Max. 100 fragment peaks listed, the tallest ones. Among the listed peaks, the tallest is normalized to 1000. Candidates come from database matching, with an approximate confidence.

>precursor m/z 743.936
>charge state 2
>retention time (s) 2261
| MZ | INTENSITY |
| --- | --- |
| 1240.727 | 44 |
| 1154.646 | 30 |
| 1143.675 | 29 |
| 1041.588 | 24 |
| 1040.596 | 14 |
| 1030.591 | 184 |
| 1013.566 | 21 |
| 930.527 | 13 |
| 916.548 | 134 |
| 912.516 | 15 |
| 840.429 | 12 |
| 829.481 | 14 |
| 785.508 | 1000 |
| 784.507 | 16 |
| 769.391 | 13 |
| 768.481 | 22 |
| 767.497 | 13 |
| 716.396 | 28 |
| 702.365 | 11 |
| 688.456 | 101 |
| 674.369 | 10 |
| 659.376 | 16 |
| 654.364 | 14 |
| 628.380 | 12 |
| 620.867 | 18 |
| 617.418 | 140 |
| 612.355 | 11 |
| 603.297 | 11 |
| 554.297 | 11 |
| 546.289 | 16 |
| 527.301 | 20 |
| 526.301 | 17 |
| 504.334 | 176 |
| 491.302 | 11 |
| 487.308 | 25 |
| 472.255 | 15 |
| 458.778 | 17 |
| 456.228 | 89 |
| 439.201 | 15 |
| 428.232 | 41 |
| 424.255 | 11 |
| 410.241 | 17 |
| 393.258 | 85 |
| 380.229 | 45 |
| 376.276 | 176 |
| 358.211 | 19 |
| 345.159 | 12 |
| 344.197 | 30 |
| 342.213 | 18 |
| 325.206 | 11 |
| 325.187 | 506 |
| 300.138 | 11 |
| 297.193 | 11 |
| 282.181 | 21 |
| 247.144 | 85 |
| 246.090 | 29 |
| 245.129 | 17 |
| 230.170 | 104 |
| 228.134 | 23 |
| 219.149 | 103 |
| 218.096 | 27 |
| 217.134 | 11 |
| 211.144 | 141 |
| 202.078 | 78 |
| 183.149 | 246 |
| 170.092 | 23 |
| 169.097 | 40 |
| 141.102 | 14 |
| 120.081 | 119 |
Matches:
* VFPINMPALQK(+229.16): 99%
Modified residues: a TMT 6/10/11-plex tag on K11
Monoisotopic mass: 1485.8580 Da
Intensity explained: 87%
Backbone bonds with an ion: 9 of 10
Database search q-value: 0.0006
Neutral mass: 1485.857 Da
Identified fragments: imm F = 120.081, int PA-CO = 141.102, int PA = 169.097, int PI-CO = 183.149, int PI = 211.144, int FP-CO = 217.134, int NM-CO = 218.096, a2 = 219.149, int IN = 228.134, intact tag = 230.170, int FP = 245.129, int NM = 246.090, b2 = 247.144, int PAL = 282.181, int MPA = 300.138, int PIN = 325.187, b3 = 344.197, int FPI = 358.211, y1 = 376.276, y5++ = 393.258, int PALQ = 410.241, int PINM = 456.228, y6++ = 458.778, int FPIN = 472.255, y2-NH3 = 487.308, y2 = 504.334, b5-NH3 = 554.297, y9-NH3++ = 612.355, y3 = 617.418, y9++ = 620.867, a6 = 674.369, y4 = 688.456, b6 = 702.365, y5-NH3 = 768.481, y5 = 785.508, y6 = 916.548, y7-NH3 = 1013.566, y7 = 1030.591, y8 = 1143.675, y9 = 1240.727

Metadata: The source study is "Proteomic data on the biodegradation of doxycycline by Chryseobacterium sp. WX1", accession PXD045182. Sampled organism(s): Chryseobacterium sp. P567. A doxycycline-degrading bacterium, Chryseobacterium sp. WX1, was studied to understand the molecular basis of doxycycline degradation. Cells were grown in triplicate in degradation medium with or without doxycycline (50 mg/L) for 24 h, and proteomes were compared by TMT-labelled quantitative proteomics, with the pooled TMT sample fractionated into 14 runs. Cells lysed in 8 M urea/1% SDS with sonication, BCA quantified, reduced, alkylated, digested; peptides TMT-labelled, pooled, fractionated by high-pH C18 UPLC; fractions analysed on Orbitrap Exploris 480. The sample: strain: WX1; material: cells; time: 24 h; medium: doxycycline degradation medium. The sample was digested using trypsin. MS/MS on Orbitrap Exploris 480, fragmentation by HCD.